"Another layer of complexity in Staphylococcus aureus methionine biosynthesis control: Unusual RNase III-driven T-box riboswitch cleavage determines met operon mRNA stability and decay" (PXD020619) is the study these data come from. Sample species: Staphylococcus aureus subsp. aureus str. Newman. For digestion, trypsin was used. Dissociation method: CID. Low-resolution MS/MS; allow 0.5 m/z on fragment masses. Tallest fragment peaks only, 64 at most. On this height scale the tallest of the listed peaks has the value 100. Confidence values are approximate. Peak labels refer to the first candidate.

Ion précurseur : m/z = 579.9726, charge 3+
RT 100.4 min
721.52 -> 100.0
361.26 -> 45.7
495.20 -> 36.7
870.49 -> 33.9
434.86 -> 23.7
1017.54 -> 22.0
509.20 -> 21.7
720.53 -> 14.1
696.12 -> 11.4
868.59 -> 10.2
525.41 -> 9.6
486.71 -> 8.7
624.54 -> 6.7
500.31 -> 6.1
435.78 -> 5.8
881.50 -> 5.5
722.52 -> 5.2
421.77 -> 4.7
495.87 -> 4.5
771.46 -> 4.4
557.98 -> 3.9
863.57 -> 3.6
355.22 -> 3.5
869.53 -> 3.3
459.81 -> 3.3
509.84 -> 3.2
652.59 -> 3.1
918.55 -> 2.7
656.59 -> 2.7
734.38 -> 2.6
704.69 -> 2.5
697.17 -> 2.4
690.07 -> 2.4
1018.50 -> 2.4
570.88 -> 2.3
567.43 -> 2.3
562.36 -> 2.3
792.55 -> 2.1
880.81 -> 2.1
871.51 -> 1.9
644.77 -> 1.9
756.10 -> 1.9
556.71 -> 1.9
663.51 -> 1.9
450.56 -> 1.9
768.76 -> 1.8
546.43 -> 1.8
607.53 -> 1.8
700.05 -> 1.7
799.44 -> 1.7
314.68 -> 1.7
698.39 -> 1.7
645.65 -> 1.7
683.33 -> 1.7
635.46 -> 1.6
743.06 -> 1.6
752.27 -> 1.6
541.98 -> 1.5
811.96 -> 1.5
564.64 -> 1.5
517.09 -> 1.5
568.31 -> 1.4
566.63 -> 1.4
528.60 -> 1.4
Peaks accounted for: 525.41 (y5), 624.54 (y6), 721.52 (y7), 361.26 (y7²⁺), 868.59 (y8), 434.86 (y8²⁺), 771.46 (b7), 870.49 (b8), 1017.54 (b9), 557.98 (b10²⁺), 792.55 (b15²⁺), 500.31 (b9-H2O²⁺), 509.20 (b9²⁺ or b5), 722.52 (y7 isotope), 869.53 (y8 isotope), 871.51 (b8 isotope), 1018.50 (b9 isotope)
Candidate: AK[+8.0142]EDGFDVFPVAEAVK[+8.0142] (confident, 99%)
Elemental formula: C67[13C]12H120N14[15N]4O25 | Calculated monoisotopic mass: 1736.8956 Da | Mass error: +0.2 ppm | Backbone bonds with an ion: 6 of 15 | Organism: Staphylococcus aureus | Measured neutral mass: 1736.896 Da | Order not shown by the fragments: A1-D7, A12-V15